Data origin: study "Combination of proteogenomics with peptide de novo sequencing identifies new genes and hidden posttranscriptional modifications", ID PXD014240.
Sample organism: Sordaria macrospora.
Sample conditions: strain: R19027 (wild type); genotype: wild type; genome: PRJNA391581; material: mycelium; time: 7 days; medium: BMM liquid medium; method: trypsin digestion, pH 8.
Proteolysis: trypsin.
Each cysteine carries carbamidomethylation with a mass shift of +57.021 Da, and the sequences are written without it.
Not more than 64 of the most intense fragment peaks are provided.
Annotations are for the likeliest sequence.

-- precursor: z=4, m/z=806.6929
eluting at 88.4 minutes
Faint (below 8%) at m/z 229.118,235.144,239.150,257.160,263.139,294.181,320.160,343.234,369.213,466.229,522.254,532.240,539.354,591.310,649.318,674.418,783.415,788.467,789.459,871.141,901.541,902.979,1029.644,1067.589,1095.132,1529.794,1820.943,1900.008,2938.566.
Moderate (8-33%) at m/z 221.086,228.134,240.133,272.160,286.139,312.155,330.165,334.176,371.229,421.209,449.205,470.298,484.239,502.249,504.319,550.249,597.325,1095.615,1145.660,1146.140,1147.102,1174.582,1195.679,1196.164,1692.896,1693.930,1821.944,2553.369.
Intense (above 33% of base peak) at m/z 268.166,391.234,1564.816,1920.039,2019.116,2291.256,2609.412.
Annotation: 1564.816 y13 | 391.234 y3 | 2019.116 y17 | 1920.039 b18 | 268.166 b3-H2O | 2609.412 y23 | 330.165 int ITD | 1692.896 y14 | 504.319 y4 | 484.239 b5-H2O | 286.139 int DLG | 371.229 int VTGL | 421.209 int GYVT | 272.160 int TGL | 334.176 int LGY | 312.155 int ITD-H2O | 449.205 int DLGY | 502.249 b5 | 1821.944 y15 iso1 | 228.134 int VQ | 597.325 b6-H2O | 320.160 int GYV | 235.144 int YV-CO | 788.467 y7 | 674.418 y6 | 1820.943 y15 | 257.160 int QK | 1029.644 y9 | 901.541 y8 | 229.118 int DL | 294.181 y2 | 2938.566 y26 | 369.213 b4-H2O | 263.139 int YV
Possible peptides: {"ATITDLGYVTGLVVQKPYCDKLNGILPFK": 0.99}
Mods: only the fixed ones
Precursor mass error: +1.9 ppm
Bond coverage: 15 of 28
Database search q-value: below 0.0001
Protein match: Uncharacterized protein (SMACR_00311, A0A8S9A492)
Location: 198-226
Species: Sordaria macrospora
Neutral mass: 3222.742 Da
Residues the ladder does not order: A1-I3, T4-D5, G7-L12, P17-Y18, C19-D20, G24-I25, F28-K29